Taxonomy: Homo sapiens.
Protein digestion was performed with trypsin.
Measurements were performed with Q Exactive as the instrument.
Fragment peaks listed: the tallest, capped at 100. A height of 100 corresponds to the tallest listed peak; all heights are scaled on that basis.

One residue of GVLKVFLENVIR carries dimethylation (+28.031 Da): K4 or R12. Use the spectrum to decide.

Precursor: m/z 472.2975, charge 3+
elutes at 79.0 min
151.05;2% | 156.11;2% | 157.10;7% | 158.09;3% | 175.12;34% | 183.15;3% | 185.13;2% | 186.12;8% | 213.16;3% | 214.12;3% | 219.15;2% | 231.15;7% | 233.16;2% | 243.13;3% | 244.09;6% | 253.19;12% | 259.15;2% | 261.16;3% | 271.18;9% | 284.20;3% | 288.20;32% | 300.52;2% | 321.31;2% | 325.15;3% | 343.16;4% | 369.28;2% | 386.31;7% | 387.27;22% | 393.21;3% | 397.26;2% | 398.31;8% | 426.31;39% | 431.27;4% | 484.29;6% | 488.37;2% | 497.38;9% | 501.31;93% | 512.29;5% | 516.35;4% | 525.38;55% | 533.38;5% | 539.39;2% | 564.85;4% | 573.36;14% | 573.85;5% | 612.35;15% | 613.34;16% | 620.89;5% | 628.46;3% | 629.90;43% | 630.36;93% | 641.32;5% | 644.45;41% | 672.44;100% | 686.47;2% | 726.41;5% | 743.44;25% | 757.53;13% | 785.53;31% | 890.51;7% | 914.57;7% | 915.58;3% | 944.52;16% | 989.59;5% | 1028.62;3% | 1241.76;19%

Localized to K4: GVLK[Dimethyl]VFLENVIR. Judged by y4 at 501.31, y5 at 630.36 and b6 at 672.44, the fit is to K4 and not to R12.

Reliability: strong, 90%
Annotation: 175.12 y1, 288.20 y2, 387.27 y3, 501.31 y4, 630.36 y5, 743.44 y6, 890.51 y7, 989.59 y8, 573.36 y9 2+, 629.90 y10 2+, 157.10 b2, 426.31 b4, 525.38 b5, 672.44 b6, 785.53 b7, 914.57 b8, 1028.62 b9, 620.89 b11 2+, 158.09 y1-NH3, 271.18 y2-NH3, 484.29 y4-NH3, 612.35 y5-H2O, 613.34 y5-NH3, 726.41 y6-NH3, 564.85 y9-NH3 2+, 1241.76 y10-NH3, 398.31 a4, 497.38 a5, 644.45 a6, 757.53 a7, 186.12 NV-CO internal, 213.16 VL internal, 214.12 NV internal, 243.13 LE internal, 244.09 EN internal, 325.15 ENV-H2O internal, 343.16 ENV internal, 516.35 LK[Dimethyl]VF internal